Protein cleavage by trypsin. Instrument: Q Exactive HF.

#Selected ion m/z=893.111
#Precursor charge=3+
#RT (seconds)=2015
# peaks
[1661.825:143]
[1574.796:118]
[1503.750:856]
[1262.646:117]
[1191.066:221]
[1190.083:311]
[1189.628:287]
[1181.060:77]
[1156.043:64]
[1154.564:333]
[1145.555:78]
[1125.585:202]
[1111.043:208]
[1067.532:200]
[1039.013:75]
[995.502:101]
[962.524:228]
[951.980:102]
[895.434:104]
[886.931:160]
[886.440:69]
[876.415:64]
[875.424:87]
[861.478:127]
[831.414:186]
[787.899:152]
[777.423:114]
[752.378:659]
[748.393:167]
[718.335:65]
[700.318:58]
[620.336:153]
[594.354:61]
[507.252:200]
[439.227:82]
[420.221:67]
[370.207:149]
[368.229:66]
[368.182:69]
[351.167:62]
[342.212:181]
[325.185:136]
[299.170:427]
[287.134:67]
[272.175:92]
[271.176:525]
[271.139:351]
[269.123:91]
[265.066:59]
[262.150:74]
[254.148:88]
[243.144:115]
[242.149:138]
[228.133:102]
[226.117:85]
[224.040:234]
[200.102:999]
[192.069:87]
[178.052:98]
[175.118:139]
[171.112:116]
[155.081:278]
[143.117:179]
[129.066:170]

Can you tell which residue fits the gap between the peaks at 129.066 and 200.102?
The residue matching the gap of 71.036 is alanine (A), residue mass 71.037.

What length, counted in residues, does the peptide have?
It contains 28 residues.

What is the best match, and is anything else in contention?
AGAVASSGSSLQSAPGSHYTLQLSSASR (99%)

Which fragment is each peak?
y1+ 175.12; y2+ 262.15; y4+ 420.22; y5+ 507.25; y6+ 620.34; y7+ 748.39; y8+ 861.48; y9+ 962.52; y10+ 1125.59; y11+ 1262.65; y14+ 1503.75; y14++ 752.38; y15+ 1574.80; y15++ 787.90; y16+ 1661.83; y16++ 831.41; y17++ 895.43; y18++ 951.98; y19++ 995.50; y20++ 1039.01; y21++ 1067.53; y22++ 1111.04; y23++ 1154.56; y24++ 1190.08; b2+ 129.07; b3+ 200.10; b4+ 299.17; b5+ 370.21; y17-H2O++ 886.44; y17-NH3++ 886.93; y23-H2O++ 1145.56; y24-H2O++ 1181.06; b6-H2O+ 439.23; a4+ 271.18; a5+ 342.21; internal AV-CO 143.12; internal PG 155.08; internal AV 171.11; internal APG 226.12; internal GAV 228.13; internal LQ 242.15; internal QSA-H2O 269.12; internal QSA 287.13

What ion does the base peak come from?
m/z 200.102 is identified as b3+, representing the first 3 residues (AGA), charge 1+.

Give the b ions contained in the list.
b2, b3, b4 and b5.

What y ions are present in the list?
y1, y2, y4, y5, y6, y7, y8, y9, y10, y11, y14, y15, y16, y17, y18, y19, y20, y21, y22, y23 and y24.